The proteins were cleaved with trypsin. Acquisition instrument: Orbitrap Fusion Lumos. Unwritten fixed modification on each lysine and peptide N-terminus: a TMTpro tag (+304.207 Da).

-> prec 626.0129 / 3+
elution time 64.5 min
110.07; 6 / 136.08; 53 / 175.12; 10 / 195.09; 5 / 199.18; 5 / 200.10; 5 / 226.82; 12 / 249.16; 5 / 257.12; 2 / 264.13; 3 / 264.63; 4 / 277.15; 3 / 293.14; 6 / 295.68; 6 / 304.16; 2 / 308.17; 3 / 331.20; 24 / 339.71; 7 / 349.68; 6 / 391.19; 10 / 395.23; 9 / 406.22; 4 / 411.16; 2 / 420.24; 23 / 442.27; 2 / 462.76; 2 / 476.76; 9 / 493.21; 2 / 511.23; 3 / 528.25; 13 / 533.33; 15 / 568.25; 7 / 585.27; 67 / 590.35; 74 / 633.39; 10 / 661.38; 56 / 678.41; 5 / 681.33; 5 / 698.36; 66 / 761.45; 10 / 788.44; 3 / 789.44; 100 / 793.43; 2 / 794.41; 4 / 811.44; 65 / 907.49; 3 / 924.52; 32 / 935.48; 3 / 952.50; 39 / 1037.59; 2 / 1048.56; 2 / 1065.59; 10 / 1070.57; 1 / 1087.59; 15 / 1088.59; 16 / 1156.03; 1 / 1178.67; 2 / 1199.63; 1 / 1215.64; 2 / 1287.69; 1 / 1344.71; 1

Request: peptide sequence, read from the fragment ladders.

With m/z 626.0129 and charge 3+, the precursor has a neutral mass of 1875.017 Da.

y-ion series, C-terminus onward, starting at 19.018 (water plus a proton):
y1 175.12: +156.10 = R
y2 304.16: +129.04 = E
y3 391.19: +87.03 = S
y4 528.25: +137.06 = H
y5 585.27: +57.02 = G
y6 698.36: +113.09 = L/I
y7 811.44: +113.08 = L/I
y8 924.52: +113.08 = L/I
y9 1087.59: +163.07 = Y
y10 1215.64: +128.05 = Q
Intact peptide (MH+) less the final y ion: 660.38 = a gap, not read here

Reading the b ions from the N-terminus, with a proton (1.007) as the start:
b1 420.24: +419.23 = D with the terminal +304.21
b2 533.33: +113.09 = L/I
b3 590.35: +57.02 = G
b4 661.38: +71.03 = A
b5 789.44: +128.06 = Q
b6 952.50: +163.06 = Y
b7 1065.59: +113.09 = L/I
b8 1178.67: +113.08 = L/I

Peptide matched to the spectrum: DIGAQYIIIGHSER, computed mass 1875.018 Da. These steps cannot tell L from I.

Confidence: 99%
Peak labels: {"imm H": 110.07, "imm Y": 136.08, "y(1)": 175.12, "GH internal": 195.09, "AQ internal": 200.10, "YI-CO internal": 249.16, "GAQ internal": 257.12, "y(4)++": 264.63, "YI internal": 277.15, "y(5)++": 293.14, "y(2)": 304.16, "IGH internal": 308.17, "y(6)++": 349.68, "y(3)": 391.19, "y(7)++": 406.22, "GHSE internal": 411.16, "b(1)": 420.24, "y(8)++": 462.76, "y(4)-NH3": 511.23, "y(4)": 528.25, "b(2)": 533.33, "y(5)-NH3": 568.25, "y(5)": 585.27, "b(3)": 590.35, "a(4)": 633.39, "b(4)": 661.38, "y(6)-NH3": 681.33, "y(6)": 698.36, "a(5)": 761.45, "b(5)": 789.44, "y(7)-H2O": 793.43, "y(7)-NH3": 794.41, "y(7)": 811.44, "y(8)-NH3": 907.49, "y(8)": 924.52, "b(6)-NH3": 935.48, "b(6)": 952.50, "a(7)": 1037.59, "b(7)-NH3": 1048.56, "b(7)": 1065.59, "y(9)-NH3": 1070.57, "y(9)": 1087.59, "y(9) isotope": 1088.59, "b(8)": 1178.67, "y(10)": 1215.64}